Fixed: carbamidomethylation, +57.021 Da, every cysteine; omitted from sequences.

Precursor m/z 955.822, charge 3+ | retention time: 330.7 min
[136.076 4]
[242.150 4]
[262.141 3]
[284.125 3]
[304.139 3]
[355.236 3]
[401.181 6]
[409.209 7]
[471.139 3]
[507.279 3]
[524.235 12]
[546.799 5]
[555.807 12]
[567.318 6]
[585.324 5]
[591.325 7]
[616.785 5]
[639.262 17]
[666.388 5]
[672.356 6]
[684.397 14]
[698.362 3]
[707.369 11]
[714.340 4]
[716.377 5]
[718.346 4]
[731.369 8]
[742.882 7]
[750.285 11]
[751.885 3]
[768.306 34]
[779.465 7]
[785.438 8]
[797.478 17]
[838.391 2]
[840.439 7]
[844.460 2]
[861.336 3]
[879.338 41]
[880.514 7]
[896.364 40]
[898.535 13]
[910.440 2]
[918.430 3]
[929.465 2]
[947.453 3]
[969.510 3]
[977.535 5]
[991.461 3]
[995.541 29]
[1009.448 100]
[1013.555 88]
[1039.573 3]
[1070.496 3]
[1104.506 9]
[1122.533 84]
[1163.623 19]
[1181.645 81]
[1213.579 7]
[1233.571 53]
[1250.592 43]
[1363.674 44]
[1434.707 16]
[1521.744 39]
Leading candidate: EVLKDVLTDPAYSALQLLQEDDFDK - 0.99
Molecular formula: C128H201N29O45
Calculated monoisotopic mass: 2864.4331 Da
Intensity explained: 87%
Backbone bonds with an ion: 18 of 24
Species: Toxoplasma gondii
Residues the ladder does not order: E1-D5, T8-D9, D24-K25
Fragment ions: y(2) = 262.141 | y(3) = 409.209 | y(4) = 524.235 | y(5) = 639.262 | y(6) = 768.306 | y(7) = 896.364 | y(8) = 1009.448 | y(9) = 1122.533 | y(10) = 1250.592 | y(11) = 1363.674 | y(12) = 1434.707 | y(13) = 1521.744 | b(5) = 585.324 | b(6) = 684.397 | b(7) = 797.478 | b(9) = 1013.555 | b(9)++ = 507.279 | b(10)++ = 555.807 | b(11) = 1181.645 | b(11)++ = 591.325 | b(13)++ = 716.377 | b(14)++ = 751.885 | y(7)-NH3 = 879.338 | y(10)-NH3 = 1233.571 | b(5)-H2O = 567.318 | b(6)-H2O = 666.388 | b(7)-H2O = 779.465 | b(8)-H2O = 880.514 | b(9)-H2O = 995.541 | b(10)-H2O++ = 546.799 | b(11)-H2O = 1163.623 | b(13)-H2O++ = 707.369 | b(14)-H2O++ = 742.882 | int LQ = 242.150 | int DPA = 284.125 | int LQL = 355.236 | immonium Y = 136.076

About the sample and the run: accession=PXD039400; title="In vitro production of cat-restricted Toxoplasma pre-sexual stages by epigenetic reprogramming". The study's record names Homo sapiens and Toxoplasma gondii RH. The sample: strain: RH AP2XII-1 mAID / AP2XI-2 mAID; material: infected human foreskin fibroblast cells; genotype: AP2XII-1 and AP2XI-2 conditional double knockdown (auxin-inducible degron); treatment: indole-3-acetic acid (AP2 depletion); time: 48 h; medium: DMEM with 10% fetal bovine serum. The digesting enzyme was trypsin. The data come from Q Exactive HF.